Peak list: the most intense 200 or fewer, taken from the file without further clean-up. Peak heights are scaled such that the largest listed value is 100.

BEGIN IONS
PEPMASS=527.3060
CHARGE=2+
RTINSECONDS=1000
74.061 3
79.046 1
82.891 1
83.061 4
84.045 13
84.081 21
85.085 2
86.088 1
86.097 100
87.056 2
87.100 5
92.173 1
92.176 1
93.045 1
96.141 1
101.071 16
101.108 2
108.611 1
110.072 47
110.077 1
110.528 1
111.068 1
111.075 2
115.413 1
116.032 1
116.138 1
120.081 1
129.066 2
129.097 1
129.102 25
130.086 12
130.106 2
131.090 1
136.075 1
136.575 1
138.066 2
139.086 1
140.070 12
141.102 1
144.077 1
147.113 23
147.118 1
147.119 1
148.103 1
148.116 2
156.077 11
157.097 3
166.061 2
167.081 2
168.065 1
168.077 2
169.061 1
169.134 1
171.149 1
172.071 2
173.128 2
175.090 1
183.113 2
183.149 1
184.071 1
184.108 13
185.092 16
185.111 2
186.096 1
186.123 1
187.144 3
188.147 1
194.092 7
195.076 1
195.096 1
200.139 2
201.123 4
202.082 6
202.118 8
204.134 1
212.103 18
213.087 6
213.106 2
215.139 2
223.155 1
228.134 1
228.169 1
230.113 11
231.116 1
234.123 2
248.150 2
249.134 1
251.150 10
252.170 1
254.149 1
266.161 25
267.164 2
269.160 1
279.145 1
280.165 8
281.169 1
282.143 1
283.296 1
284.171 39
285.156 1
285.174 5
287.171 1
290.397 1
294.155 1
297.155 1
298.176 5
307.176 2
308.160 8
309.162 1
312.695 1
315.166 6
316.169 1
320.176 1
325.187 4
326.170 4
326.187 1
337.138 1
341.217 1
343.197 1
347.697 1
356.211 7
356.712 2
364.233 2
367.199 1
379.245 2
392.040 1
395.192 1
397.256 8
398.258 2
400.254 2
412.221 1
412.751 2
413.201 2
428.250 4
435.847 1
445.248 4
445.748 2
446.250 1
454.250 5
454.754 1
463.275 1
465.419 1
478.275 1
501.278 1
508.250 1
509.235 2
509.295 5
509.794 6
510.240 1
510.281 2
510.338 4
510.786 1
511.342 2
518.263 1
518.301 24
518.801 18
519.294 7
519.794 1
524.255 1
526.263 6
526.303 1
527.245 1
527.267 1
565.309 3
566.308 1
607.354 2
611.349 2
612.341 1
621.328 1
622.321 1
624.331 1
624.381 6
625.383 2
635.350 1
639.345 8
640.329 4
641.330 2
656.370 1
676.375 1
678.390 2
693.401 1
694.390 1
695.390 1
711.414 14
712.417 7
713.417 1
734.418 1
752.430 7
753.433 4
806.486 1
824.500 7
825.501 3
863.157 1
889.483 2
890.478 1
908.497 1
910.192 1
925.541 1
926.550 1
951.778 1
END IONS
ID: QTISNIIHK 0.99
Explained intensity: 76%
Bond coverage: 8 of 8
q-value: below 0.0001
Protein match: Phospho-2-dehydro-3-deoxyheptonate aldolase (aroF, B6EGC3)
Location: 42-50
Measured neutral mass: 1052.597 Da
Peak labels: 147.113 (y1), 284.171 (y2), 397.256 (y3), 510.338 (y4), 624.381 (y5), 312.695 (y5^2+), 711.414 (y6), 356.211 (y6^2+), 824.500 (y7), 412.751 (y7^2+), 925.541 (y8), 463.275 (y8^2+), 230.113 (b2), 343.197 (b3), 454.250 (b8^2+), 129.102 (y1-H2O), 130.086 (y1-NH3), 266.161 (y2-H2O), 379.245 (y3-H2O), 607.354 (y5-NH3), 693.401 (y6-H2O), 694.390 (y6-NH3), 347.697 (y6-NH3^2+), 806.486 (y7-H2O), 212.103 (b2-H2O), 213.087 (b2-NH3), 325.187 (b3-H2O), 326.170 (b3-NH3), 412.221 (b4-H2O), 413.201 (b4-NH3), 639.345 (b6-H2O), 640.329 (b6-NH3), 752.430 (b7-H2O), 889.483 (b8-H2O), 445.248 (b8-H2O^2+), 101.071 (a1), 202.118 (a2), 518.301 (p-H2O^2+), 173.128 (internal-IS-CO), 183.113 (internal-IS-H2O), 184.071 (internal-SN-H2O), 187.144 (internal-TI-CO), 200.139 (internal-NI-CO), 201.123 (internal-IS), 202.082 (internal-SN), 215.139 (internal-TI), 223.155 (internal-IH-CO), 228.134 (internal-NI), 251.150 (internal-IH), 297.155 (internal-ISN-H2O), 315.166 (internal-ISN), 341.217 (internal-NII), 364.233 (internal-IIH), 428.250 (internal-ISNI), 478.275 (internal-NIIH), 74.061 (Imm-T), 84.045 (Imm-Q-NH3), 84.081 (Imm-K-NH3), 86.097 (Imm-L/I), 87.056 (Imm-N), 101.108 (Imm-K), 110.072 (Imm-H), 85.085 (Imm-K-NH3 M+1), 87.100 (Imm-L/I M+1), 130.106 (y1-H2O M+1), 131.090 (y1-NH3 M+1), 188.147 (internal-TI-CO M+1), 213.106 (b2-H2O M+1), 231.116 (b2 M+1), 267.164 (y2-H2O M+1), 285.174 (y2 M+1), 316.169 (internal-ISN M+1), 326.187 (b3-H2O M+1), 356.712 (y6^2+ M+1), 398.258 (y3 M+1), 445.748 (b8-H2O^2+ M+1), 446.250 (b8-H2O^2+ M+2), 454.754 (b8^2+ M+1), 511.342 (y4 M+1), 518.801 (p-H2O^2+ M+1), 625.383 (y5 M+1), 641.330 (b6-NH3 M+1), 695.390 (y6-NH3 M+1), 712.417 (y6 M+1), 713.417 (y6 M+2), 753.433 (b7-H2O M+1), 825.501 (y7 M+1), 926.550 (y8 M+1)

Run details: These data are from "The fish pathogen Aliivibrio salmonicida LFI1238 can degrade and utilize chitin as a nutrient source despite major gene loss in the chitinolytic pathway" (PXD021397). The sample comes from Aliivibrio salmonicida LFI1238. Sample details: strain: LFI1238; medium: minimal medium with 1% beta-chitin as sole carbon source; time: mid-exponential phase. Digested with trypsin. Which instrument and fragmentation? Q Exactive and HCD.